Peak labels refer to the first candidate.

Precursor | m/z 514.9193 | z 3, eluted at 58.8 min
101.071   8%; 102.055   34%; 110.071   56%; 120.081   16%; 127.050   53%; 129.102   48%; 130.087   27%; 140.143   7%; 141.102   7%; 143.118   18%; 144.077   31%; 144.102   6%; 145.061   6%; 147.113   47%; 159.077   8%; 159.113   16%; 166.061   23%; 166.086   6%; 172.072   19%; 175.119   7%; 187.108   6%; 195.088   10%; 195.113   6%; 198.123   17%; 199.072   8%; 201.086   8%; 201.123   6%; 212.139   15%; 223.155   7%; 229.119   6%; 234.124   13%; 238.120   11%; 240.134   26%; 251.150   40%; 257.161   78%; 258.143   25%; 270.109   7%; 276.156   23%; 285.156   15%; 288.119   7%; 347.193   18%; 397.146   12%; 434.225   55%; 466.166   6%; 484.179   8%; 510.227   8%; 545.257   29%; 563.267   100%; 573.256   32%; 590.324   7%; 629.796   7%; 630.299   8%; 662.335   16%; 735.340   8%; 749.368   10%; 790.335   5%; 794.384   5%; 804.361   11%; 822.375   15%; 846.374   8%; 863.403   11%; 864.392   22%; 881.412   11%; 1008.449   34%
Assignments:
* 147.113 = y(1)
* 276.156 = y(2)
* 347.193 = y(3)
* 434.225 = y(4)
* 563.267 = y(5)
* 662.335 = y(6)
* 749.368 = y(7)
* 864.392 = y(8)
* 1008.449 = y(10)
* 573.256 = y(11)(2+)
* 629.796 = y(12)(2+)
* 172.072 = b(1)
* 285.156 = b(2)
* 794.384 = b(7)
* 881.412 = b(8)
* 129.102 = y(1)-H2O
* 130.087 = y(1)-NH3
* 258.143 = y(2)-H2O
* 545.257 = y(5)-H2O
* 863.403 = b(8)-H2O
* 144.077 = a(1)
* 257.161 = a(2)
* 127.050 = int GS-H2O
* 145.061 = int GS
* 159.077 = int SA
* 159.113 = int SV-CO
* 187.108 = int SV
* 195.088 = int HG
* 201.086 = int AE
* 201.123 = int VE-CO
* 223.155 = int IH-CO
* 229.119 = int VE
* 251.150 = int IH
* 270.109 = int ESA-H2O
* 288.119 = int ESA
* 397.146 = int HGSD
* 102.055 = imm. E
* 110.071 = imm. H
* 630.299 = y(12)(2+) iso1
Call: [Carbamidomethyl]-NIIHGSDSVESAEK - 0.90
Calculated monoisotopic mass: 1541.7322 Da; Precursor error: +2.5 ppm; Matched intensity: 78%; Cleavages seen: 12 of 13; Taxon: Homo sapiens; Precursor neutral mass: 1541.736 Da

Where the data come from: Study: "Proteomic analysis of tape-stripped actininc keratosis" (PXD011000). The sample under study is from Homo sapiens. Conditions of this sample: material: skin stratum corneum (tape strip); clinical group: actinic keratosis lesion. enzyme=trypsin. Fragmentation by HCD; spectra measured on Q Exactive.